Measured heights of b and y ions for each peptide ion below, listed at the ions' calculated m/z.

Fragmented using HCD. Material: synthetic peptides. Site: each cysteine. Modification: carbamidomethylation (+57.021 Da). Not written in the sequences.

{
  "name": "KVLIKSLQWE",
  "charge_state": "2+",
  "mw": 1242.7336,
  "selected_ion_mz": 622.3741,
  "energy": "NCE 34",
  "mz": [148.060, 228.171, 334.140, 341.255, 391.779, 454.339, 462.198, 548.847, 582.434, 662.314, 782.550, 790.409, 903.493, 910.608, 1016.578, 1115.646],
  "ab": [999, 293, 709, 369, 25, 348, 85, 98, 139, 27, 179, 351, 226, 337, 664, 203],
  "label": ["y1", "b2", "y2", "b3", "b7++", "b4", "y3", "b9++", "b5", "y5", "b7", "y6", "y7", "b8", "y8", "y9"]
}

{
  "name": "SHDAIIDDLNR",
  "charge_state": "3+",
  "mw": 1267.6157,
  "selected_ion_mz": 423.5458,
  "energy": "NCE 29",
  "mz": [175.119, 201.627, 225.098, 259.140, 289.162, 316.654, 340.125, 373.196, 402.246, 411.162, 517.273, 524.246, 632.300, 637.330, 745.384, 752.357, 867.384],
  "ab": [82, 14, 147, 11, 188, 9, 168, 19, 363, 737, 436, 821, 999, 53, 97, 16, 33],
  "label": ["y1", "y3++", "b2", "y4++", "y2", "y5++", "b3", "y6++", "y3", "b4", "y4", "b5", "y5", "b6", "y6", "b7", "b8"]
}

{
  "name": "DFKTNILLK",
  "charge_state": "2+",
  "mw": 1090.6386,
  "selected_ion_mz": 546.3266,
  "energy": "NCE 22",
  "mz": [147.113, 260.197, 263.103, 360.190, 373.281, 391.198, 415.279, 416.732, 473.274, 486.365, 488.813, 492.245, 600.408, 606.288, 701.456, 719.372, 829.551, 832.456, 945.540],
  "ab": [92, 64, 44, 3, 20, 19, 256, 15, 10, 7, 999, 13, 26, 5, 159, 23, 81, 38, 50],
  "label": ["y1", "y2", "b2", "b6++", "y3", "b3", "y7++", "b7++", "b8++", "y4", "y8++", "b4", "y5", "b5", "y6", "b6", "y7", "b7", "b8"]
}

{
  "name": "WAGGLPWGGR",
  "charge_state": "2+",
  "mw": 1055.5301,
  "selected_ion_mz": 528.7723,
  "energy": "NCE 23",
  "mz": [175.119, 232.140, 258.124, 286.651, 289.162, 315.145, 343.193, 372.167, 400.214, 435.733, 475.241, 485.251, 572.294, 582.303, 685.378, 742.399, 768.383, 799.421, 870.458],
  "ab": [9, 8, 526, 43, 45, 55, 5, 72, 8, 9, 24, 394, 999, 13, 53, 70, 9, 831, 220],
  "label": ["y1", "y2", "b2", "y5++", "y3", "b3", "y6++", "b4", "y8++", "y9++", "y4", "b5", "y5", "b6", "y6", "y7", "b7", "y8", "y9"]
}

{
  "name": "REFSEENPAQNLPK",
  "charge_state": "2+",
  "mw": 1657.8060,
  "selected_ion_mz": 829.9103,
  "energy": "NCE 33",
  "mz": [147.113, 244.166, 286.151, 357.250, 433.219, 446.693, 471.293, 495.220, 530.738, 594.768, 599.351, 649.294, 651.789, 708.331, 767.441, 778.337, 881.484, 892.380, 989.432, 1060.469, 1188.528, 1302.571, 1415.655],
  "ab": [110, 999, 38, 110, 22, 72, 83, 131, 115, 111, 21, 72, 171, 168, 71, 150, 24, 712, 23, 300, 212, 366, 408],
  "label": ["y1", "y2", "b2", "y3", "b3", "b7++", "y4", "b8++", "b9++", "b10++", "y5", "b5", "b11++", "b12++", "y7", "b6", "y8", "b7", "b8", "b9", "b10", "b11", "b12"]
}

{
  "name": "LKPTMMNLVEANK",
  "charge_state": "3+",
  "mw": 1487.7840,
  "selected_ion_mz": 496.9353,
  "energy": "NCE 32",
  "mz": [147.113, 242.186, 261.156, 280.656, 332.193, 337.198, 351.688, 408.709, 461.235, 465.251, 525.260, 560.304, 571.327, 579.307, 624.310, 673.388, 702.368, 787.431, 816.411, 918.471, 929.495, 1049.512, 1150.559],
  "ab": [239, 239, 333, 68, 440, 19, 17, 40, 999, 23, 27, 965, 135, 20, 108, 246, 97, 246, 275, 74, 126, 60, 47],
  "label": ["y1", "b2", "y2", "y5++", "y3", "y6++", "b6++", "b7++", "y4", "b8++", "y9++", "y5", "b5", "b10++", "y11++", "y6", "b6", "y7", "b7", "y8", "b8", "y9", "y10"]
}

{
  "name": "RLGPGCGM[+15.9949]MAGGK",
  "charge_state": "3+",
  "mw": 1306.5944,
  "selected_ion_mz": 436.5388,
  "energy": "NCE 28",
  "mz": [131.081, 147.113, 204.134, 212.637, 232.120, 241.148, 261.156, 270.192, 305.638, 321.163, 327.214, 332.193, 334.149, 349.674, 414.164, 423.191, 463.233, 481.288, 488.712, 491.201, 524.230, 610.269, 641.319, 667.290, 698.340, 827.321, 845.376, 884.342],
  "ab": [165, 223, 120, 21, 22, 186, 414, 175, 70, 56, 923, 519, 97, 203, 180, 206, 804, 999, 19, 79, 23, 261, 211, 760, 432, 122, 195, 107],
  "label": ["y3++", "y1", "y2", "b4++", "y5++", "b5++", "y3", "b2", "y6++", "b6++", "b3", "y4", "y7++", "b7++", "y8++", "b8++", "y5", "b5", "b9++", "y10++", "b10++", "y6", "b6", "y7", "b7", "y8", "b8", "y9"]
}

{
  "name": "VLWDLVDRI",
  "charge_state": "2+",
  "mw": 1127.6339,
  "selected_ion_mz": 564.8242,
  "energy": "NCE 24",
  "mz": [132.102, 213.160, 288.203, 399.239, 403.230, 458.748, 499.277, 502.298, 514.266, 515.290, 615.382, 627.350, 726.419, 730.409, 841.445, 916.489, 997.547, 1029.573],
  "ab": [15, 438, 28, 72, 107, 471, 80, 225, 81, 92, 186, 68, 26, 377, 7, 999, 28, 69],
  "label": ["y1", "b2", "y2", "b3", "y3", "y7++", "b8++", "y4", "b4", "y8++", "y5", "b5", "b6", "y6", "b7", "y7", "b8", "y8"]
}